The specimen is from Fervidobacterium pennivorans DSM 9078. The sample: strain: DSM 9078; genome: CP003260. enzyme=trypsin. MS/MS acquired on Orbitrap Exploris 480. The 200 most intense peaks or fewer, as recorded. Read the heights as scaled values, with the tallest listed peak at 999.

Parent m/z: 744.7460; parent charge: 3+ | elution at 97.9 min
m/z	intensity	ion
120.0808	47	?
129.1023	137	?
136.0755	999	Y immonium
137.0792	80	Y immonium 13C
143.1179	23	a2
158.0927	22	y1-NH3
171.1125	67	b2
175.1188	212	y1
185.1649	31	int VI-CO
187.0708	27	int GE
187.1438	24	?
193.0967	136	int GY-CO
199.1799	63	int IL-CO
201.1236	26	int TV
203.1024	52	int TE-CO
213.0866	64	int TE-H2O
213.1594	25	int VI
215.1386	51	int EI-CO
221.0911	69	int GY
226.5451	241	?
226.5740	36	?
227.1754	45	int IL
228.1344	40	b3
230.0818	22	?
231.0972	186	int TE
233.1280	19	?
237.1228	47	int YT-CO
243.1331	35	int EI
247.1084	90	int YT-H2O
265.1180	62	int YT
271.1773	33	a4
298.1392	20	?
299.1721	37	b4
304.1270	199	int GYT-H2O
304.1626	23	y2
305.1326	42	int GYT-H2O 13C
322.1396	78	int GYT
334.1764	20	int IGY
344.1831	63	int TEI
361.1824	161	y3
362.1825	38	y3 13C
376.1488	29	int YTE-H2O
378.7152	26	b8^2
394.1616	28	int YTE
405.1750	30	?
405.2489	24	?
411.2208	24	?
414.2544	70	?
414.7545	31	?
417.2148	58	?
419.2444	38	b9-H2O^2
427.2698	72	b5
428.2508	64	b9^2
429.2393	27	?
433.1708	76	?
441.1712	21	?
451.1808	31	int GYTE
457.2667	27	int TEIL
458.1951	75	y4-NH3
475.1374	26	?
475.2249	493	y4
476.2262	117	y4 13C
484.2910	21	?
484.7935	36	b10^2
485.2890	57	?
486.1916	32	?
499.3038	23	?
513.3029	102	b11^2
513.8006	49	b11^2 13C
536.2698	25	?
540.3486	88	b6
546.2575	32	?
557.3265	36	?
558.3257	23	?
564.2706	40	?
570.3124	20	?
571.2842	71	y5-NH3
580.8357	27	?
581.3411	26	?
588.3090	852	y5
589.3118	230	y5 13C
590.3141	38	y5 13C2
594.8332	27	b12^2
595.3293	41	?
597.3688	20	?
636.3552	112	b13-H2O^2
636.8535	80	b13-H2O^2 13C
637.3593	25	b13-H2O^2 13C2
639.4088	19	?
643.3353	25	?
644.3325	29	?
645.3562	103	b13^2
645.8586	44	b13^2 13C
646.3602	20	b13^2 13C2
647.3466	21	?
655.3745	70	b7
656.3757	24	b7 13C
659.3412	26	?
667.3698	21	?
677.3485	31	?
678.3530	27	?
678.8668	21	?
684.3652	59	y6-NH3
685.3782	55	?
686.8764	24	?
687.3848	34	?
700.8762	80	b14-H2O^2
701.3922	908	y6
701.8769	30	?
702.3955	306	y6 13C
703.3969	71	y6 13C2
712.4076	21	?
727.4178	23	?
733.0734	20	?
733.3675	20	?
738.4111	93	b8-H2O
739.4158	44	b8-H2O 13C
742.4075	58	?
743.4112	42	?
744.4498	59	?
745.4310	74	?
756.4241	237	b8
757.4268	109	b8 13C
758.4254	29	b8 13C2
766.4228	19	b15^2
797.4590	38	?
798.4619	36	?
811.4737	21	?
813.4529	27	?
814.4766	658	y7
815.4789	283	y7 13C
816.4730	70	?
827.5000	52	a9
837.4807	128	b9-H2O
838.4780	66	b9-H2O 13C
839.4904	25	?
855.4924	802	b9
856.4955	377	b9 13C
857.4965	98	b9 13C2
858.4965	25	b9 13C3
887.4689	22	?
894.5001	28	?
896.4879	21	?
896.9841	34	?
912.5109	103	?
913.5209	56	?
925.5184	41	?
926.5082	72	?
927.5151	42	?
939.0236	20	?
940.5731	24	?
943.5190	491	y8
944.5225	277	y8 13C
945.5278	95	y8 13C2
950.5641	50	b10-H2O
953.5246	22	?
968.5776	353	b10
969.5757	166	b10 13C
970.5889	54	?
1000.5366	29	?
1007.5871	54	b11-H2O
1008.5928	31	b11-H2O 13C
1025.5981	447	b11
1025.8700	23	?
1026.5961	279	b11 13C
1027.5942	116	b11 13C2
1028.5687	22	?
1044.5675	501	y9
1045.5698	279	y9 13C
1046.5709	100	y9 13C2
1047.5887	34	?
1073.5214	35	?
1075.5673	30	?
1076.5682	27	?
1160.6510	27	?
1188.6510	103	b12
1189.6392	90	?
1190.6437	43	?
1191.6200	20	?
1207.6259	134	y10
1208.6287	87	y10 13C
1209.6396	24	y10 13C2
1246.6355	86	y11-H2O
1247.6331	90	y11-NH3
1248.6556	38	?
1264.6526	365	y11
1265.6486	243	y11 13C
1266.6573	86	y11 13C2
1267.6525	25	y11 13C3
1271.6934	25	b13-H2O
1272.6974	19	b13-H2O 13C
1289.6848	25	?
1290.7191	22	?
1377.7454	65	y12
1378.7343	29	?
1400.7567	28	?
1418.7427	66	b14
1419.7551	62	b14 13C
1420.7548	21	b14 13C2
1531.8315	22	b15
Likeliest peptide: LGGAKLDTVIGYTEILLNGER - 0.99
Calculated monoisotopic mass: 2231.2161 Da
Share of listed intensity explained: 82%
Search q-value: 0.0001
From protein: 5'-nucleotidase/2',3'-cyclic phosphodiesterase-like hydrolase (Ferpe_0915, H9UBY3)
Taxon: Fervidobacterium pennivorans